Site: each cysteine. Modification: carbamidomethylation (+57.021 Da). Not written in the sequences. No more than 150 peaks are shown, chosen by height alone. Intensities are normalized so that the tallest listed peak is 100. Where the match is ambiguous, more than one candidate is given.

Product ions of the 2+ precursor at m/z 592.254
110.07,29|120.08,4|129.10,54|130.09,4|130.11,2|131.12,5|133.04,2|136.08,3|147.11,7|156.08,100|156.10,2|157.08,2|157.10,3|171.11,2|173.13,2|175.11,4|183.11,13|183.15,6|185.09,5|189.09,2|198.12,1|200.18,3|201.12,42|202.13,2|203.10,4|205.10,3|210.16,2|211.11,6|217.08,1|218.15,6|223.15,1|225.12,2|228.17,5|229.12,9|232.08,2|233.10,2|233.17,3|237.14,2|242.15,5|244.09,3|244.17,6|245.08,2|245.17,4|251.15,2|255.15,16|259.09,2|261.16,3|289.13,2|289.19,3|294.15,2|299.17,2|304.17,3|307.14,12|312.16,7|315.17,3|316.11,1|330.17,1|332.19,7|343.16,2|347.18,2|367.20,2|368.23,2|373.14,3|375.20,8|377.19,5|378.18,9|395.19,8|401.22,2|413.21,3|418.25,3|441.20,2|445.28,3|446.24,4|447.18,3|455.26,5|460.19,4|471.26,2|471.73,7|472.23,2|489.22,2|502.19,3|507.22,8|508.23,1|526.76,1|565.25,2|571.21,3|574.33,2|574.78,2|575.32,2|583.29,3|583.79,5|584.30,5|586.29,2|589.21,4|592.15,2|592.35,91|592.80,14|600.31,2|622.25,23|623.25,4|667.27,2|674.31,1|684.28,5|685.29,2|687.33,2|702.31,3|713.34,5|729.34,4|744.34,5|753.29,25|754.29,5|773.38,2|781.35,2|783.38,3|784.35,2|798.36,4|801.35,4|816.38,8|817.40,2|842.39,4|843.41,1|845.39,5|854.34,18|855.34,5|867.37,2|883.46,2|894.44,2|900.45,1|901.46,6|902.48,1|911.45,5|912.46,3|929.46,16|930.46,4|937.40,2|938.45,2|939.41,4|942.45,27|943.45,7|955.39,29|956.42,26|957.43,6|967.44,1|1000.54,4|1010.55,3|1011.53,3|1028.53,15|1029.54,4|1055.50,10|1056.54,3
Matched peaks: 147.11 = y1, 307.14 = y2, 378.18 = y3, 507.22 = y4, 622.25 = y5, 753.29 = y6, 854.34 = y7, 955.39 = y8, 229.12 = b2, 129.10 = y1-18, 130.09 = y1-17, 289.13 = y2-18, 211.11 = b2-18, 312.16 = b3-18, 413.21 = b4-18, 201.12 = a2, 316.11 = internal DEA, 133.04 = immonium C(cam), 130.11 = y1-18 isotope, 202.13 = a2 isotope, 508.23 = y4 isotope, 623.25 = y5 isotope, 754.29 = y6 isotope, 855.34 = y7 isotope
Suggested sequence: EVTTMDEACK
Confidence in the match: 99%
Also possible: none
Modifications: only the fixed ones
Molecular formula: C46H78N12O20S2
Calculated monoisotopic mass: 1182.4897 Da
Cleavages seen: 8 of 9
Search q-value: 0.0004
From protein: adenosylhomocysteinase (ahcy, Q803T5)
Residues: 259-268
Organism: Danio rerio
Termini: one end was not made by the enzyme
Order taken from the database: E1-V2

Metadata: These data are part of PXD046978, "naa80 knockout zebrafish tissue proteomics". Sample species: Danio rerio. Sample conditions: material: gut; genotype: wild type. Proteins were cut into peptides with trypsin. Instrument: Orbitrap Exploris 480; fragmentation: HCD.